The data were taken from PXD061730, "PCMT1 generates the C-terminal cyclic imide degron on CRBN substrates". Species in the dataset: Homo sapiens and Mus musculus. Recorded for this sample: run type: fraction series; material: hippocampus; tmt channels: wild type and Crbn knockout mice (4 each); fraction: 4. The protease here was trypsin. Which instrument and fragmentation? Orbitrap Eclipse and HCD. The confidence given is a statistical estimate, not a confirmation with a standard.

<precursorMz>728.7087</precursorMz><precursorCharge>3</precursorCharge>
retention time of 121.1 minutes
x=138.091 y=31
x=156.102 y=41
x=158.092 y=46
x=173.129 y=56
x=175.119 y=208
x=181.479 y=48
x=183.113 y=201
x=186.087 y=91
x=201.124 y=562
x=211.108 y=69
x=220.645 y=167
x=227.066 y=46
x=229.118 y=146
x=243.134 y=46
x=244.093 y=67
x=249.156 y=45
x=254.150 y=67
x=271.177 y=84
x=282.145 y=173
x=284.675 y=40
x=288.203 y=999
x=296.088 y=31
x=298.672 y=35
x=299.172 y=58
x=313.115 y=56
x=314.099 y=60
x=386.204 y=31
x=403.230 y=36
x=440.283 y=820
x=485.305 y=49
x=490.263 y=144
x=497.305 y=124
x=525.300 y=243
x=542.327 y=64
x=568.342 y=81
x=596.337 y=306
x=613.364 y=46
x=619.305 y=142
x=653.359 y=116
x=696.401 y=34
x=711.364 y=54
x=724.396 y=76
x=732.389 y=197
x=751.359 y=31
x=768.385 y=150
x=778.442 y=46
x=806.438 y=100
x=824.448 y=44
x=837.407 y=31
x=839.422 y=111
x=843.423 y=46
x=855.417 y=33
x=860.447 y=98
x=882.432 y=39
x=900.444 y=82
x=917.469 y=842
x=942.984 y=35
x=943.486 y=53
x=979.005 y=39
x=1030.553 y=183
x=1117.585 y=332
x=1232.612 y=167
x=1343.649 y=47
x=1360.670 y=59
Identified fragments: y1-NH3 (158.09) | internal-SI-CO (173.13) | y1 (175.12) | internal-SI-H2O (183.11) | internal-GQ (186.09) | internal-SI (201.12) | internal-DL (229.12) | internal-LE (243.13) | internal-QD (244.09) | y2-NH3 (271.18) | y2 (288.20) | internal-IGQ (299.17) | y3-NH3 (386.20) | y3 (403.23) | y4 (490.26) | y5 (619.31) | y6 (732.39) | b5-H2O (806.44) | b5 (824.45) | y7-NH3 (843.42) | y7 (860.45) | y8-NH3 (900.44) | y8 (917.47) | y9 (1030.55) | y10 (1117.59) | y11 (1232.61) | y12-NH3 (1343.65) | y12 (1360.67)
Possible peptides:
- [TMTpro]-EVAGYQDSIGQLESDLR	99%
Elemental formula: C87[13C]7H151N23[15N]2O34
Calculated monoisotopic mass: 2183.1031 Da
Mass error: +0.5 ppm
Share of listed intensity explained: 59%
Bonds covered: 12 of 16
Termini: one end was not made by the enzyme